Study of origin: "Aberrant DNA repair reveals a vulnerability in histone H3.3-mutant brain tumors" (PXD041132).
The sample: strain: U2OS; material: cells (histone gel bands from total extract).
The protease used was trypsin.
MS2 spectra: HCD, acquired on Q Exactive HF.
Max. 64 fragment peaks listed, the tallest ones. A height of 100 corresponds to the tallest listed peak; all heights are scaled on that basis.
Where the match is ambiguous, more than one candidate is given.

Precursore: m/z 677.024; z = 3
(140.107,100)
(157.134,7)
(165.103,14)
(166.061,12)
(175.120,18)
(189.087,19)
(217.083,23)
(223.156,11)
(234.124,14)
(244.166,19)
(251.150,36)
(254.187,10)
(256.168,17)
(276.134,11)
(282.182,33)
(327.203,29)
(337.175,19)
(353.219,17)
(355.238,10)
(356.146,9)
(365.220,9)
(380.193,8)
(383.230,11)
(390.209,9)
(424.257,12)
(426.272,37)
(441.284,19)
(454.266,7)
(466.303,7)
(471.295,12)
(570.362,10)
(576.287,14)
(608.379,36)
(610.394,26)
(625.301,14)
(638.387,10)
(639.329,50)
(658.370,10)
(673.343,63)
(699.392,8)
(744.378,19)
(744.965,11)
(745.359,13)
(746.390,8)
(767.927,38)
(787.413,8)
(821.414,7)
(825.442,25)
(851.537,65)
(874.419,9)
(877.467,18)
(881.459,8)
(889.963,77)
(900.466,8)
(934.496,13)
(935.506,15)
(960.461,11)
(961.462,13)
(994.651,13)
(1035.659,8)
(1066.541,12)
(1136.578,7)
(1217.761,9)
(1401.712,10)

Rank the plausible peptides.
* LHEDHLERVLEAAAQAAR (confidence 99%)

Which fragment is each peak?
y1 (175.120), y7 (658.370), y8 (787.413), y13^2+ (699.392), y14^2+ (767.927), y15^2+ (825.442), y16^2+ (889.963), y17^3+ (639.329), b2 (251.150), b3 (380.193), b6 (745.359), b7 (874.419), y16-NH3^2+ (881.459), a2 (223.156)